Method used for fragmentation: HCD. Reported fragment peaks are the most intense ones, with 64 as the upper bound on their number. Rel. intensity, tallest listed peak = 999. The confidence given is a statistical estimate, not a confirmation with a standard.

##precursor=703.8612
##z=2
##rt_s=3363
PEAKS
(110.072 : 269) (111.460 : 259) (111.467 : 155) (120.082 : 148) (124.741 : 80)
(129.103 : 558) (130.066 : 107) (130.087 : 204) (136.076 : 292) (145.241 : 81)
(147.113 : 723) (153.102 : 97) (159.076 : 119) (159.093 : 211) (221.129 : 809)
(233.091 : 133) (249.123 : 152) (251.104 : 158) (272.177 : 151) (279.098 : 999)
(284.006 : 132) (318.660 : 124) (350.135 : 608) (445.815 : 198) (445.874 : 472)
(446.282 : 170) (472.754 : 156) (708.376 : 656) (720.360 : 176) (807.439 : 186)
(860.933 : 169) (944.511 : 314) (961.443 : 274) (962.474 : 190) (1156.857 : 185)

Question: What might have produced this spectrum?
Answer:
1. YDALHVFDWIK	very strong, 99%

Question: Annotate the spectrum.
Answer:
mz,ion
110.072,immonium H
120.082,immonium F
129.103,y1-18
130.087,y1-17
136.076,immonium Y
147.113,y1
159.093,immonium W
251.104,a2
279.098,b2
350.135,b3
446.282,y3
472.754,y7(2+)
708.376,y5
807.439,y6
944.511,y7
961.443,b8